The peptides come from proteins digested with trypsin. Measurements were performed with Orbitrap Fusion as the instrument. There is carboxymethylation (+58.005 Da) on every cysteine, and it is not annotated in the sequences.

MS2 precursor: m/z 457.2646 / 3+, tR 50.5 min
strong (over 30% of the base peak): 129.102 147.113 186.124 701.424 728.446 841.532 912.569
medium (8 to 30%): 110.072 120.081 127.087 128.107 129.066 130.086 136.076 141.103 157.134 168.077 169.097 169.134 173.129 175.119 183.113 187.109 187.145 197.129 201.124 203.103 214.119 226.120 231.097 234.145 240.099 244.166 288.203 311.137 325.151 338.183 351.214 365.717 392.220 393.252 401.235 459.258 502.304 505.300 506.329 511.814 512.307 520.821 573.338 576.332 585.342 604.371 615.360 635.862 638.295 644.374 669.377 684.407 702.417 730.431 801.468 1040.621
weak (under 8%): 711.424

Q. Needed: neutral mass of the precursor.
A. Evaluating 3 × (m/z − 1.00728) gives 1368.772 Da.

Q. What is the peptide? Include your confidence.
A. VTEQALLRPQSK (prob. 99%)

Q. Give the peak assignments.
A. 129.102 [y(1)-18], 147.113 [y(1)], 912.569 [y(8)], 728.446 [y(6)], 841.532 [y(7)], 173.129 [a(2)], 130.086 [y(1)-17], 512.307 [y(9)-17^2+], 201.124 [b(2)], 635.862 [y(11)^2+], 615.360 [y(5)], 576.332 [y(10)-18^2+], 1040.621 [y(9)], 520.821 [y(9)^2+], 459.258 [y(4)], 183.113 [b(2)-18], 511.814 [y(9)-18^2+], 234.145 [y(2)], 585.342 [y(10)^2+], 711.424 [y(6)-17]
Likely co-fragmented peptide: LASHIFVK/2 at m/z 457.78, with 393.252 [y(3)], 669.377 [b(6)], 730.431 [y(6)], 801.468 [y(7)]